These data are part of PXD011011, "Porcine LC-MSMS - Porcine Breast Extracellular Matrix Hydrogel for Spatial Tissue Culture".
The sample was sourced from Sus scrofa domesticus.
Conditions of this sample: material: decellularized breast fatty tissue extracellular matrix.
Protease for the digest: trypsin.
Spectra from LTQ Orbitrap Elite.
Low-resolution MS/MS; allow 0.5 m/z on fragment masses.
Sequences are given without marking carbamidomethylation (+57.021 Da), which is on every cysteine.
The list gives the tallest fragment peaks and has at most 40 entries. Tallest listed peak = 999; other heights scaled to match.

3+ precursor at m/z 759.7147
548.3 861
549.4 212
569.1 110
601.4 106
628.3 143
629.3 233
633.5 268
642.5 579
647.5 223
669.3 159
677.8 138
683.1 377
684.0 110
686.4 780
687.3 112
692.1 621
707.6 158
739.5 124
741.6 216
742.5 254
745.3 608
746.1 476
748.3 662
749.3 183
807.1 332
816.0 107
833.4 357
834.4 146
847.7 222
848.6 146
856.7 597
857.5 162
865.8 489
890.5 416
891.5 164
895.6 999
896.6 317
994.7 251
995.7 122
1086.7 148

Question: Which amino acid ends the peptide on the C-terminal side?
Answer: R = arginine.

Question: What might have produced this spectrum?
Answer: ELQHIATNDNFVFTVPEFR
Conf.: near certain
Other contenders: none

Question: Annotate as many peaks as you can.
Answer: 548.3 y4, 549.4 y4 iso1, 569.1 b10++, 628.3 y10++, 629.3 y5-H2O, 633.5 b11-H2O++, 642.5 b11++, 647.5 y5, 692.1 b12++, 748.3 y6, 749.3 y6 iso1, 816.0 b14++, 865.8 b15++, 895.6 y7, 896.6 y7 iso1, 994.7 y8, 995.7 y8 iso1

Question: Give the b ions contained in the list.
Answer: b10, b11, b12, b14 and b15.